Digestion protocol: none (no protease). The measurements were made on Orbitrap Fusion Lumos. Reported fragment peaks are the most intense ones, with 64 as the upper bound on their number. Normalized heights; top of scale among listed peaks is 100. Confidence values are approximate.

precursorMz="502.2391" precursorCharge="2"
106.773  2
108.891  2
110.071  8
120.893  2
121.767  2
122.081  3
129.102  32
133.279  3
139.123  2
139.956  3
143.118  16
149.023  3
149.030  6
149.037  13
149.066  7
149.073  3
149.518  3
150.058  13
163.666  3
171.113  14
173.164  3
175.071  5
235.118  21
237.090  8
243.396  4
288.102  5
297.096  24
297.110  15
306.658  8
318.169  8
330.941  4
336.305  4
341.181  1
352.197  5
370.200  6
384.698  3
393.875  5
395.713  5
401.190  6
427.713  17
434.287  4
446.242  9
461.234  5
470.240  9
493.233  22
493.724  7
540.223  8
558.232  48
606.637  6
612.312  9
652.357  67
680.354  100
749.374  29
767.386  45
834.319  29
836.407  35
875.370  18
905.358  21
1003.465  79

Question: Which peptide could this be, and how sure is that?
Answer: KAM[+15.9949]VPHSSM
Estimated confidence: almost certain, 99%

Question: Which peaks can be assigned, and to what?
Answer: b6 680.354; p 1003.465; a6 652.357; y5 558.232; b7 767.386; b8-H2O 836.407; b7-H2O 749.374; p-H2O^2 493.233; internal PH 235.118; y8 875.370; b8^2 427.713; y1 150.058; b4 446.242; p-CH4SO^2 470.240; y2 237.090; imm(H) 110.071; y5-H2O 540.223; p-NH3^2 493.724; internal SS 175.071